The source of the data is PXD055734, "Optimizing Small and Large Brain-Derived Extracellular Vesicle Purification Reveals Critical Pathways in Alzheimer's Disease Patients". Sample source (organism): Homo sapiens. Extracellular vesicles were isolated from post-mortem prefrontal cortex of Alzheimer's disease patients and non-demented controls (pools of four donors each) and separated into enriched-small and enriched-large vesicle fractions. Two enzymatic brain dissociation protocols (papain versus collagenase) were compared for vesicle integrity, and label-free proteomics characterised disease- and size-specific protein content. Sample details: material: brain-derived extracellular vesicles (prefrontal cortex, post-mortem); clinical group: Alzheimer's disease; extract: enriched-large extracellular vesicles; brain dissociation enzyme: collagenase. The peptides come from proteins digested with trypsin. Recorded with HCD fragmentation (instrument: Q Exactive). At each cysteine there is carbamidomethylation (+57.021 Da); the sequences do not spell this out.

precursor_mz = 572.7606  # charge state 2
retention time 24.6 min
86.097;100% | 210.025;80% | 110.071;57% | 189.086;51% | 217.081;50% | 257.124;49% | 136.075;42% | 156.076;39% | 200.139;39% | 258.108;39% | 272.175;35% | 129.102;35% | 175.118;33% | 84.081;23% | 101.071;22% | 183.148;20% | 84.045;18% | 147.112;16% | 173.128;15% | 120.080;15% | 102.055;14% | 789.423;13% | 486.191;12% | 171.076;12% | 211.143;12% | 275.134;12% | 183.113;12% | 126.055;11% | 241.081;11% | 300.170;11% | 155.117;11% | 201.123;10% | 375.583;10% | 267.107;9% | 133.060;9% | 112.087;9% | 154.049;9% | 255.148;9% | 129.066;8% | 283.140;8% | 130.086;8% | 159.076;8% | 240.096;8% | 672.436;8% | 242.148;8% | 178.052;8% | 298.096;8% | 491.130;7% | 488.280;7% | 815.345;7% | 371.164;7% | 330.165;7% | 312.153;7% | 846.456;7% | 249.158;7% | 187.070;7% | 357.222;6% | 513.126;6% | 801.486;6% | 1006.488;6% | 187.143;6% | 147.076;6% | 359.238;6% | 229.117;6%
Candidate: SELDTIDSQH
Match probability: 0.65
Other contenders: none in contention
Marked peaks: immonium L/I 86.097; immonium H 110.071; a2 189.086; b2 217.081; y1 156.076; immonium Q 101.071; immonium E-H2O 84.045; immonium E 102.055; y4 486.191; y2-NH3 267.107; y7 815.345; y3 371.164; b3 330.165; b3-H2O 312.153